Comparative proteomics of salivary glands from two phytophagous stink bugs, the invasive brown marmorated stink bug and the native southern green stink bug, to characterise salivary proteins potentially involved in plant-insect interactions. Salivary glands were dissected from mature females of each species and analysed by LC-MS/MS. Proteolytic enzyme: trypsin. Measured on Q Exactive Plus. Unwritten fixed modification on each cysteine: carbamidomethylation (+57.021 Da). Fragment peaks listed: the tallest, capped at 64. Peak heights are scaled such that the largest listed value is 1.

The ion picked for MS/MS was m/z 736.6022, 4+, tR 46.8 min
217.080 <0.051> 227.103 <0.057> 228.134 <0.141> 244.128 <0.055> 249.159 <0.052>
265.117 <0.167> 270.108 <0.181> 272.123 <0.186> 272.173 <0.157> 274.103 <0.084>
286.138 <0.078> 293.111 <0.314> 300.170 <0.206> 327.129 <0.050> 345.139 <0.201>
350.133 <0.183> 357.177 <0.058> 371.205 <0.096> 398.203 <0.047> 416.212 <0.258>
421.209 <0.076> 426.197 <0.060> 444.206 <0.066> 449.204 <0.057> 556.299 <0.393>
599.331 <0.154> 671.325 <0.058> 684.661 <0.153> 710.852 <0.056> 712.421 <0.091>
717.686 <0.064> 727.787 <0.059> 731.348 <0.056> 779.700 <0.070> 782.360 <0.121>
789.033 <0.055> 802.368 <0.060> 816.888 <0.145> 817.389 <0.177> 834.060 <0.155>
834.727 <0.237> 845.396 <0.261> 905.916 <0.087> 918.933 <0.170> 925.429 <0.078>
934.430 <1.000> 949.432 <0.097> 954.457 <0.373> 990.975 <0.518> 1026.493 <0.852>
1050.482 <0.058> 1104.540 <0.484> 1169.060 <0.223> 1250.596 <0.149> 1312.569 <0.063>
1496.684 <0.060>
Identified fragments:
y_4+ 556.299
y_5+ 671.325
y_6+ 802.368
y_7+ 949.432
y_8+ 1050.482
y_15++ 905.916
y_16++ 934.430
y_17++ 990.975
y_18++ 1026.493
y_18+++ 684.661
y_19+++ 717.686
y_20++ 1104.540
y_21++ 1169.060
y_21+++ 779.700
y_22++ 1250.596
y_22+++ 834.060
b_4+ 345.139
b_5+ 444.206
b_15++ 731.348
y_16-H2O++ 925.429
b_3-H2O+ 270.108
b_4-H2O+ 327.129
b_5-H2O+ 426.197
a_5+ 416.212
int. TD 217.080
int. GVA 228.134
int. YE-CO 265.117
int. DGV 272.123
int. TDG 274.103
int. EGV 286.138
int. YE 293.111
int. YEG 350.133
int. EGVA 357.177
int. ATTF 421.209
int. GVYE 449.204
Peptide matches:
1. ATDGVYEGVAIGGDRYPATTFMDHIMR (99%)
PTMs: none
Monoisotopic mass: 2942.3691 Da
Matched intensity: 72%
Bonds covered: 15 of 26
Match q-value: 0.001
Order not fixed by the main ion series: A1-G4, G13-R15, Y16-T19, H24-R27